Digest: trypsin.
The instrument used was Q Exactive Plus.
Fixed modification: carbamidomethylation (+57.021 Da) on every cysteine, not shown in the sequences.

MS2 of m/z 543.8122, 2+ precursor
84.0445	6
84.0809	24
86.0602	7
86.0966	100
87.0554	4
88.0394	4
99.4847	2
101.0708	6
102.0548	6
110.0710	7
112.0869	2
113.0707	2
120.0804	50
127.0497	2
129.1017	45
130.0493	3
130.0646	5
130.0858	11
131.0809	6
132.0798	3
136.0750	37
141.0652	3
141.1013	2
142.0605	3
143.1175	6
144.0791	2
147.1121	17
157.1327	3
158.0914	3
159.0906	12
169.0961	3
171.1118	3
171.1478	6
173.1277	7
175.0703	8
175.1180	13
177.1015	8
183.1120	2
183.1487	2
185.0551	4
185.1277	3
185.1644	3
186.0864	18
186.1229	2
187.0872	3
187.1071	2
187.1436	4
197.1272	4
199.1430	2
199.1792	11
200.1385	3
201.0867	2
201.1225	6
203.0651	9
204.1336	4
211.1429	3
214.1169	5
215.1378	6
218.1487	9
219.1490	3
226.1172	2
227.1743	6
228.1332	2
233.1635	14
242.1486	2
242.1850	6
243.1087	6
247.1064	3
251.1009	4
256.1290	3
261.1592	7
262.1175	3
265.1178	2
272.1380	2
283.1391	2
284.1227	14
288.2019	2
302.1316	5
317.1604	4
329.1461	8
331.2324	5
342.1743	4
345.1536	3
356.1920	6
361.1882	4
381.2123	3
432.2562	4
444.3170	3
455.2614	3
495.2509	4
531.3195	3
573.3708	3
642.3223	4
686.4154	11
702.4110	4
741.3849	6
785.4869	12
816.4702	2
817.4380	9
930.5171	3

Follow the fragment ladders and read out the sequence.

Converting the precursor at m/z 543.8122 (2+) to neutral mass gives 1085.610 Da.

Reading from the C-terminal end, the y series starts at water plus a proton (19.018):
y1 147.1121: +128.0943 = K
y2 218.1487: +71.0366 = A
y3 331.2324: +113.0837 = L/I
y4 444.3170: +113.0846 = L/I
y6 686.4154: +242.0984 = perhaps N + Q (order unknown)
y7 785.4869: +99.0715 = V
Subtracting the last y ion from MH+: 301.13 = a gap, left open

b ions: N-terminus first, starting mass one proton (1.007):
b2 203.0651: +202.0578 = perhaps A + M, or D + S (order unknown)
b3 302.1316: +99.0665 = V

Result: {202.0578}VV{242.0984}LLAK, incomplete where a mass is shown. I and L are not distinguished.

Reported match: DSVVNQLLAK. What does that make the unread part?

DS weighs 202.059, for the gap of 202.0578.
NQ weighs 242.102, for the gap of 242.0984.
Calculated mass 1085.608 Da; observed 1085.610 Da.

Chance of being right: 99%
Peak assignments:
* 84.0445 = imm. Q-NH3
* 84.0809 = imm. K-NH3
* 86.0966 = imm. L/I
* 87.0554 = imm. N
* 88.0394 = a(1)
* 101.0708 = imm. Q
* 129.1017 = y(1)-H2O
* 130.0858 = y(1)-NH3
* 147.1121 = y(1)
* 175.0703 = a(2)
* 185.0551 = b(2)-H2O
* 200.1385 = y(2)-H2O
* 201.1225 = y(2)-NH3
* 203.0651 = b(2)
* 218.1487 = y(2)
* 284.1227 = b(3)-H2O
* 302.1316 = b(3)
* 331.2324 = y(3)
* 342.1743 = int. VNQ
* 356.1920 = int. NQL
* 444.3170 = y(4)
* 455.2614 = int. VNQL
* 686.4154 = y(6)
* 785.4869 = y(7)